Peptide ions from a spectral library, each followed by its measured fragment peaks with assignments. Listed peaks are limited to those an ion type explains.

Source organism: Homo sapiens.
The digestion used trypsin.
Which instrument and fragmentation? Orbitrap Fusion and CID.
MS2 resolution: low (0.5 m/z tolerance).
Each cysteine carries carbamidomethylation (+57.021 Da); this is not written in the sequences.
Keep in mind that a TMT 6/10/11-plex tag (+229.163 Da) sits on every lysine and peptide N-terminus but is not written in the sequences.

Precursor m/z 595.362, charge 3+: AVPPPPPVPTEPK
346.5 = 11 [b(5)++]
376.4 = 11 [y(1)]
377.3 = 2 [y(1) iso1]
395.1 = 15 [b(6)++]
400.3 = 15 [b(2)]
401.1 = 100 [y(5)++]
443.6 = 8 [b(7)++]
473.4 = 36 [y(2)]
474.5 = 8 [y(2) iso1]
479.5 = 11 [b(3)-H2O]
492.8 = 16 [b(8)++]
547.5 = 11 [y(8)++]
586.9 = 20 [y(9)-H2O++]
602.3 = 3 [y(3)]
691.4 = 2 [b(5)]
693.2 = 10 [y(11)++]
800.4 = 23 [y(5)]
984.3 = 33 [b(8)]
Estimated probability: 0.99

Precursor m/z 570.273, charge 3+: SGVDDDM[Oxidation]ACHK
376.4 = 42 [y(1)]
377.4 = 9 [y(1) iso1]
446.4 = 32 [y(5)++]
483.2 = 18 [b(7)++]
513.3 = 29 [y(2)]
514.4 = 8 [y(2) iso1]
552.4 = 47 [y(7)-H2O++]
561.4 = 100 [y(7)++]
564.3 = 42 [precursor-H2O+++]
588.5 = 23 [b(4)]
667.3 = 12 [b(10)++]
673.2 = 13 [y(3)]
703.3 = 27 [b(5)]
818.4 = 40 [b(6)]
Estimated probability: 0.99